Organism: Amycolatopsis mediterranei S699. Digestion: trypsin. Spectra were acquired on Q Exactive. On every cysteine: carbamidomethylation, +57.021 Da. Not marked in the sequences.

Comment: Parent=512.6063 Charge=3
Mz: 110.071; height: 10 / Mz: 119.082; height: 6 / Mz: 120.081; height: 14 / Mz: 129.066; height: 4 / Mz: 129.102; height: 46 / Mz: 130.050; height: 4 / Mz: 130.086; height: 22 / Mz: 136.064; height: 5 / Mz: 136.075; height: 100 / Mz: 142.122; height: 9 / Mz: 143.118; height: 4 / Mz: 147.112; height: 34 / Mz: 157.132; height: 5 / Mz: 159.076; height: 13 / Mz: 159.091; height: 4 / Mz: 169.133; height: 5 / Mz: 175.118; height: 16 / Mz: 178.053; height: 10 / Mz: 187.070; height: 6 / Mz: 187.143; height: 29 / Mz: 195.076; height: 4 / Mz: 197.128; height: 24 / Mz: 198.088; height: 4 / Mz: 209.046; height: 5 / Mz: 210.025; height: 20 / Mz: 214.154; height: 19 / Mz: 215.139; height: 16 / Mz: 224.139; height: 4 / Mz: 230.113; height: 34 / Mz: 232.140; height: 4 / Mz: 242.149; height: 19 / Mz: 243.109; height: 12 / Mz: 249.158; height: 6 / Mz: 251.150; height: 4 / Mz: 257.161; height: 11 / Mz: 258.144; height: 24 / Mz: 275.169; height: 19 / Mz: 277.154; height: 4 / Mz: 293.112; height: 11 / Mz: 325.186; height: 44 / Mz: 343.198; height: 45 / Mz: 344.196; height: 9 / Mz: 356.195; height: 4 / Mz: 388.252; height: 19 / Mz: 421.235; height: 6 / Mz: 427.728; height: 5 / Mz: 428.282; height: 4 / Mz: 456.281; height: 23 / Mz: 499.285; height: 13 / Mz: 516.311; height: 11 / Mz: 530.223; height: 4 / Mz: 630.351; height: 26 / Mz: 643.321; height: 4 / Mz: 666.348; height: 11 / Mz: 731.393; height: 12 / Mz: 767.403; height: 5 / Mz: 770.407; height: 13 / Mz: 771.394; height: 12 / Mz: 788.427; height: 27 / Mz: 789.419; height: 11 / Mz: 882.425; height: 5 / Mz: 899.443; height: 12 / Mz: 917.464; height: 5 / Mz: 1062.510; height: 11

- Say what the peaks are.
  y1 +K 147.11
y2 +Q 275.17
y3 +I 388.25
y4 +Q 516.31
y5 +N 630.35
y6 +T 731.39
y7 +G 788.43
y8 +E 917.46
b2 +IT 215.14
b3 +Q 343.20
b4 +I 456.28
y1-H2O 129.10
y1-NH3 130.09
y2-H2O 257.16
y2-NH3 258.14
y4-NH3 499.29
y7-H2O 770.41
y7-NH3 771.39
y8-H2O 899.44
y9-H2O 1062.51
b2-H2O 197.13
b3-H2O 325.19
a2 187.14
a4 428.28
int(GT) 159.08
int(EG) 187.07
int(QI-CO) 214.15
int(TQ) 230.11
int(QI) 242.15
int(NQ) 243.11
int(IY-CO) 249.16
int(IY) 277.15
int(YE) 293.11
imm Y 136.08

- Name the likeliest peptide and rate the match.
  ITQIYEGTNQIQK
How sure: confident, 99%

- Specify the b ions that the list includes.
  b2, b3 and b4.

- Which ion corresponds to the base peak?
  m/z 136.075, ion imm Y, the immonium ion of tyrosine.

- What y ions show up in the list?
  y1, y2, y3, y4, y5, y6, y7 and y8.